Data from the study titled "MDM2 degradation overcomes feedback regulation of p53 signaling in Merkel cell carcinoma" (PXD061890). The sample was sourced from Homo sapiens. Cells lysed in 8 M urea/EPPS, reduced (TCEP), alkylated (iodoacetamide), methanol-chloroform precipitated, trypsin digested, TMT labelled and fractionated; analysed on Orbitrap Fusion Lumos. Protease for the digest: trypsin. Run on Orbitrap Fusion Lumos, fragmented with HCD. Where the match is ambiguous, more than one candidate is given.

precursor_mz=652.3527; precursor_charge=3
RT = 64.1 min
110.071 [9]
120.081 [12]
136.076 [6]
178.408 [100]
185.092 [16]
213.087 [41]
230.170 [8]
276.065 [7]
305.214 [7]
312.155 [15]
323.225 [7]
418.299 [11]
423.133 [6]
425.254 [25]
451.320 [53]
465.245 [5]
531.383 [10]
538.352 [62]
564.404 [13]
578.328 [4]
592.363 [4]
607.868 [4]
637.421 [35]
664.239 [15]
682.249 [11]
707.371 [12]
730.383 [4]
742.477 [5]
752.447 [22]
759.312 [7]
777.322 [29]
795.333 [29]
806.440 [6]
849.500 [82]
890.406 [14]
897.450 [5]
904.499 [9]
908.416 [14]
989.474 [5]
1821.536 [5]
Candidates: {"C(+57.02)DFTGTLIVVPDVSK(+304.21)": "99%"}
Elemental formula: C81[13C]7H144N18[15N]2O27S
Theoretical neutral mass: 1954.0406 Da
Bond coverage: 10 of 14
From protein: DNA replication licensing factor MCM6 (MCM6, Q14566)
Location: 242-256
Species: Homo sapiens
Order taken from the database: C1-D2, T4-T6
Fragment matches: 451.320 [y1] | 538.352 [y2] | 637.421 [y3] | 752.447 [y4] | 849.500 [y5] | 425.254 [y5²⁺] | 276.065 [b2] | 423.133 [b3] | 682.249 [b6] | 795.333 [b7] | 908.416 [b8] | 664.239 [b6-H2O] | 777.322 [b7-H2O] | 890.406 [b8-H2O] | 989.474 [b9-H2O] | 185.092 [int. PD-CO] | 213.087 [int. PD] | 312.155 [int. VPD] | 120.081 [imm F] | 305.214 [cleaved tag]